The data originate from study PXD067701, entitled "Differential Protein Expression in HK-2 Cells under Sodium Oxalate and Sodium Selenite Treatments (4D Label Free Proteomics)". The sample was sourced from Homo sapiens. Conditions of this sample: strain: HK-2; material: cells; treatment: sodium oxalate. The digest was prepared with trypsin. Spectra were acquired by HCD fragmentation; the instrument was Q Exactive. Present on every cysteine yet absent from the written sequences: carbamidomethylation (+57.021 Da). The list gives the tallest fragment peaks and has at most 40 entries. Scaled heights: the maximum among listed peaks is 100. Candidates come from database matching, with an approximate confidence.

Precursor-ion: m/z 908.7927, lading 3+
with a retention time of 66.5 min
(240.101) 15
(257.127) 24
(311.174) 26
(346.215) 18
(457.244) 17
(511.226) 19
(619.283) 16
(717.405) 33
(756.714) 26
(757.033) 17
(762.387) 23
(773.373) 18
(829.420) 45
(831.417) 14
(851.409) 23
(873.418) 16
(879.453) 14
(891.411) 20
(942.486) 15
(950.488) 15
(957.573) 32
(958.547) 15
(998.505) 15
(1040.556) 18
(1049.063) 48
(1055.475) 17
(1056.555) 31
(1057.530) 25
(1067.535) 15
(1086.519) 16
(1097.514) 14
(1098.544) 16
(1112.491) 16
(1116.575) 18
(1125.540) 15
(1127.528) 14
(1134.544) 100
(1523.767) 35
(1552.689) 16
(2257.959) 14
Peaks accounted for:
m/z 717.41: y6
m/z 998.51: y9
m/z 1127.53: y10
m/z 1523.77: y14
m/z 762.39: y14 2+
m/z 879.45: y16 2+
m/z 1057.53: y20 2+
m/z 1134.54: y22 2+
m/z 457.24: b4
m/z 1125.54: y22-H2O 2+
m/z 311.17: b3-H2O
Rank 1: VTQQPGPSGDSFPVSLESGHPVSWTK
Probability: 90%
Next best: none in contention
Modifications: none
Precursor mass error: +13.6 ppm
Intensity explained: 35%
Bond coverage: 7 of 25
From protein: Methionine--tRNA ligase, mitochondrial (MARS2, Q96GW9)
Precursor neutral mass: 2723.356 Da